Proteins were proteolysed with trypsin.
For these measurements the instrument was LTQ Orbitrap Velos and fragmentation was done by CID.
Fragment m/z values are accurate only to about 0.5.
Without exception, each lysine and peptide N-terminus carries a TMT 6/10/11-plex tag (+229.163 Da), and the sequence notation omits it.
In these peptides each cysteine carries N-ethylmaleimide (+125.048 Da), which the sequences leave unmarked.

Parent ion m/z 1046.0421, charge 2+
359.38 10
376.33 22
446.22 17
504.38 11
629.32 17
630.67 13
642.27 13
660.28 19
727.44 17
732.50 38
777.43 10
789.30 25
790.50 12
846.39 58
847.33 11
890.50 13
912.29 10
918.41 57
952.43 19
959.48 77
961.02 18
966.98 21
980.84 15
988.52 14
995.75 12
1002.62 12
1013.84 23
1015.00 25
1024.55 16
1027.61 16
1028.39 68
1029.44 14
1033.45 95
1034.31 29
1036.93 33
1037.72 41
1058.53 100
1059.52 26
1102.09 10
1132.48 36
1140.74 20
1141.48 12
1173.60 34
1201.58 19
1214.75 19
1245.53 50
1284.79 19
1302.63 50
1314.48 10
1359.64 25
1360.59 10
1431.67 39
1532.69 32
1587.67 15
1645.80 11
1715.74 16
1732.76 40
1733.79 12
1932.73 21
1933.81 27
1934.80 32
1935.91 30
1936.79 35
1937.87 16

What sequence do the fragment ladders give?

In neutral form, the 2+ precursor at m/z 1046.0421 has a mass of 2090.070 Da.

y series (read from the C-terminus; start 19.018, water plus a proton):
y1 376.33: +357.31 = K(+229.16)
y2 504.38: +128.05 = Q
y3 732.50: +228.12 = C(+125.05)
y4 846.39: +113.89 = N
y5 959.48: +113.09 = L/I
y6 1058.53: +99.05 = V
y7 1173.60: +115.07 = D
y8 1302.63: +129.03 = E
y9 1431.67: +129.04 = E
y10 1532.69: +101.02 = T
y11 1645.80: +113.11 = L/I
y12 1732.76: +86.96 = S
MH+ exceeds the last y ion by 358.32, corresponding to E with the terminal +229.16

b ions: N-terminus first, starting mass one proton (1.007):
b2 446.22: +445.21 = perhaps D + T, or E + S, after taking off the terminal +229.16 (order unknown)
b4 660.28: +214.06 = perhaps D + V, or L/I + T (order unknown)
b5 789.30: +129.02 = E
b6 918.41: +129.11 = E
b7 1033.45: +115.04 = D
b8 1132.48: +99.03 = V
b9 1245.53: +113.05 = L/I
b10 1359.64: +114.11 = N
b11 1587.67: +228.03 = C(+125.05)
b12 1715.74: +128.07 = Q
The last b ion falls 357.33 short of MH+ minus water, which corresponds to K(+229.16)

The peptide matched here is ESLTEEDVLNCQK; its mass is calculated as 2090.061 Da. The mass differences alone cannot distinguish L from I.

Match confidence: 0.99
Peak identities: y1 at 376.33 | y2 at 504.38 | y3 at 732.50 | y4 at 846.39 | y5 at 959.48 | y6 at 1058.53 | y7 at 1173.60 | y8 at 1302.63 | y9 at 1431.67 | y10 at 1532.69 | y11 at 1645.80 | y12 at 1732.76 | b2 at 446.22 | b4 at 660.28 | b5 at 789.30 | b6 at 918.41 | b7 at 1033.45 | b8 at 1132.48 | b9 at 1245.53 | b10 at 1359.64 | b11 at 1587.67 | b12 at 1715.74 | b4-H2O at 642.27 | parent-H2O^2 at 1036.93 | b5 M+1 at 790.50 | y4 M+1 at 847.33 | b7 M+1 at 1034.31 | y6 M+1 at 1059.52 | b10 M+1 at 1360.59 | y12 M+1 at 1733.79